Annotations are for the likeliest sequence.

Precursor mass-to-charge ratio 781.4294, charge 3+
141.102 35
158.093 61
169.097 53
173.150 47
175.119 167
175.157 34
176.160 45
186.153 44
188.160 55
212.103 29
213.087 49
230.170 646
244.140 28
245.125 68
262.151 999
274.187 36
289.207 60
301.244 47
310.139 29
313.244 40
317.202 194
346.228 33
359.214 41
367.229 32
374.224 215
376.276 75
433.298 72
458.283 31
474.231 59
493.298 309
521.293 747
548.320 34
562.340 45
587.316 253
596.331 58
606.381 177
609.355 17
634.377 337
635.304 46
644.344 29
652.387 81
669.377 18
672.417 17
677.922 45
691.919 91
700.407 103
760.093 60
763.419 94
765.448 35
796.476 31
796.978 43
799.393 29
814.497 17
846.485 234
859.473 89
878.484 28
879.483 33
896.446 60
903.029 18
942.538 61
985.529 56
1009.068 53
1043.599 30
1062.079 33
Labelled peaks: y1 (175.119) | y2 (262.151) | y4 (474.231) | y5 (587.316) | y7 (799.393) | y8 (896.446) | b1 (359.214) | b3 (700.407) | b5 (942.538) | b10++ (878.484) | y1-NH3 (158.093) | y2-H2O (244.140) | y2-NH3 (245.125) | a3 (672.417) | prec-CH4SO+++ (760.093) | PPD internal (310.139) | PPDIPD internal (635.304) | cleaved tag (230.170)
Peptide matches:
1) [+229.1629]-EIK[+100.0160]LEM[+15.9949]K[+229.1629]PPDIPDSR (probable)
Formula: C97[13C]8H174N22[15N]2O33S
Theoretical neutral mass: 2341.2605 Da
Precursor mass error: +2.5 ppm
Explained intensity: 41%
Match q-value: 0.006
Protein: Titin (Ttn, A2ASS6)
Location: 9815-9829
Taxon: Mus musculus

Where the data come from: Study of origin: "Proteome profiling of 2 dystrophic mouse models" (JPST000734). Species sampled: Mus musculus. Sample conditions: strain: C57BL/6 background; material: tibialis anterior muscle; health: mixed: healthy and Duchenne muscular dystrophy models; time: 16 weeks of age; multiplexed genotypes: wild type, mdx, mdx52 (3 mice each); fraction: IEF fraction 24. Digest: trypsin. MS/MS on Q Exactive, fragmentation by HCD.